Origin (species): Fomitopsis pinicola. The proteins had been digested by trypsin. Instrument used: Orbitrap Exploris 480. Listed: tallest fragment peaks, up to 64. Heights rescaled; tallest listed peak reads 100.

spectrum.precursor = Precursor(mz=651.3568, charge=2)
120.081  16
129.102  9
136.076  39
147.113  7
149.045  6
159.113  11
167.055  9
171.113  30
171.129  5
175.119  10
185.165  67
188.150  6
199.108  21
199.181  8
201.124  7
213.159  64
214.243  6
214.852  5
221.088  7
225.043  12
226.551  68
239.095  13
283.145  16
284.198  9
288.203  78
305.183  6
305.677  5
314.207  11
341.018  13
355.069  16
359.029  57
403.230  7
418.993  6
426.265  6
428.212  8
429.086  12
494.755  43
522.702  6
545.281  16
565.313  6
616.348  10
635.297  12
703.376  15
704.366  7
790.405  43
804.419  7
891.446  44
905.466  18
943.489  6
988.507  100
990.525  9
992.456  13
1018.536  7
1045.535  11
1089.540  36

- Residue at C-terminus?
  Arginine, symbol R.

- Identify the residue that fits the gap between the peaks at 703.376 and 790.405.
  The residue matching the gap of 87.029 is serine (S), residue mass 87.032.

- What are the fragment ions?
  988.51 -> y9; 288.20 -> y2; 185.17 -> a2; 213.16 -> b2; 891.45 -> y8; 494.76 -> y9++; 790.41 -> y7; 1089.54 -> y10; 171.11 -> int. TP-CO; 199.11 -> int. TP; 545.28 -> y10++; 703.38 -> y6; 314.21 -> b3; 175.12 -> y1; 616.35 -> y5; 403.23 -> y3; 201.12 -> int. VT

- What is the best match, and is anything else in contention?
  LVTPTSSNVDLR
Confidence in the match: 99%

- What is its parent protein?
  T-complex protein 1 subunit delta (FOMPIDRAFT_1132484, S8DW79, Fomitopsis schrenkii), residues 166 to 177.

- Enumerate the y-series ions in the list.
  y1, y2, y3, y5, y6, y7, y8, y9 and y10.